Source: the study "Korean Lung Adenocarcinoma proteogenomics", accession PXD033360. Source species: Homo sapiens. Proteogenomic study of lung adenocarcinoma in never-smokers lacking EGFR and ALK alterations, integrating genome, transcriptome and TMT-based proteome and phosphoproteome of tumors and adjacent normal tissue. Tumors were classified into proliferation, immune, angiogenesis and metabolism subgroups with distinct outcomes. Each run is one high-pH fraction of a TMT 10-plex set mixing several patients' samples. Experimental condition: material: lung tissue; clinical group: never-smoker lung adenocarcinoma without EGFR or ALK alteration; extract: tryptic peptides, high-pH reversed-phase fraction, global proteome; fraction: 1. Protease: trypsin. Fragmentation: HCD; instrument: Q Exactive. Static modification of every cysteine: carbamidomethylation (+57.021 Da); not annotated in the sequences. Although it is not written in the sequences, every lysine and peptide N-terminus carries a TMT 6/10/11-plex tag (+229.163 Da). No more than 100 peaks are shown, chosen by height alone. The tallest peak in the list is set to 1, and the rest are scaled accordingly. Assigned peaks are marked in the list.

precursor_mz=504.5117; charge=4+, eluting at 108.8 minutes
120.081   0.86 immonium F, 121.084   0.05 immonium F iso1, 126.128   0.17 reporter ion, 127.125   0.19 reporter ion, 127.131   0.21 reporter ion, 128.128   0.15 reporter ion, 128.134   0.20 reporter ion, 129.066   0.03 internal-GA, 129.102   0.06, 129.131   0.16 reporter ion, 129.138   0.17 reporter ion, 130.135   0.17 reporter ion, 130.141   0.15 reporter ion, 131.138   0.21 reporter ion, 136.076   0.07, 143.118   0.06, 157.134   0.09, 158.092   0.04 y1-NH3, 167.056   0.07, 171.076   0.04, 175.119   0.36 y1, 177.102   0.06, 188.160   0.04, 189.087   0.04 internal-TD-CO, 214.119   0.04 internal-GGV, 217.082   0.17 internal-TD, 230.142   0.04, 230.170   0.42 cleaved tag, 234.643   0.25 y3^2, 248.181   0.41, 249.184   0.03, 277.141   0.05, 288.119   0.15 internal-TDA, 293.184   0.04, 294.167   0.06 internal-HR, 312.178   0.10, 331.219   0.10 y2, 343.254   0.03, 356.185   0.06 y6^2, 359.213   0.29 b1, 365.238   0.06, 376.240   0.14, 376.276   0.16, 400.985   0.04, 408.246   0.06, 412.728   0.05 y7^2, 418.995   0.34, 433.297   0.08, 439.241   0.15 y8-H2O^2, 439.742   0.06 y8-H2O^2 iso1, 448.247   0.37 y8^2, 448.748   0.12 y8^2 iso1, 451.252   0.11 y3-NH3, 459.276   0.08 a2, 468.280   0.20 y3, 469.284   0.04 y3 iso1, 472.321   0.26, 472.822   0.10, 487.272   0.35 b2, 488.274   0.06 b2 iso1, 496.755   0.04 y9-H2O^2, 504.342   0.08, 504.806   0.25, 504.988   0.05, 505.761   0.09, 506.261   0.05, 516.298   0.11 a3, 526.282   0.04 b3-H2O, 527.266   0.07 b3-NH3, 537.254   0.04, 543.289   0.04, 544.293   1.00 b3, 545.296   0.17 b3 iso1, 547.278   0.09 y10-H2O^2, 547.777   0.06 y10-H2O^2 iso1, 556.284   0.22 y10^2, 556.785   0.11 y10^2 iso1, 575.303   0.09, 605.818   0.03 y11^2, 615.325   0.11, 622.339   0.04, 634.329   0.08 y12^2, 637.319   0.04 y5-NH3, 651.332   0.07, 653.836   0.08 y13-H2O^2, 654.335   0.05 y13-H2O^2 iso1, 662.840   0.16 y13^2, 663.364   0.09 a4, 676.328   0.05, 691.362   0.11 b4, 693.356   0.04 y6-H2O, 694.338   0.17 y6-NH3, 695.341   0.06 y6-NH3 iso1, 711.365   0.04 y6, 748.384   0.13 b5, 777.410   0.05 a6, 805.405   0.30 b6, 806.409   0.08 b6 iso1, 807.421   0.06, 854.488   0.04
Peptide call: EQGFGGVTDAIGADHRR [0.99]
PTMs: only the fixed ones; Elemental formula: C82[13C]4H136N27[15N]O28; Monoisotopic mass: 2014.0183 Da; Precursor error: -0.3 ppm; Source protein: Dihydroorotate dehydrogenase (quinone), mitochondrial (DHODH, Q02127); Protein positions: 379-395; Taxon: Homo sapiens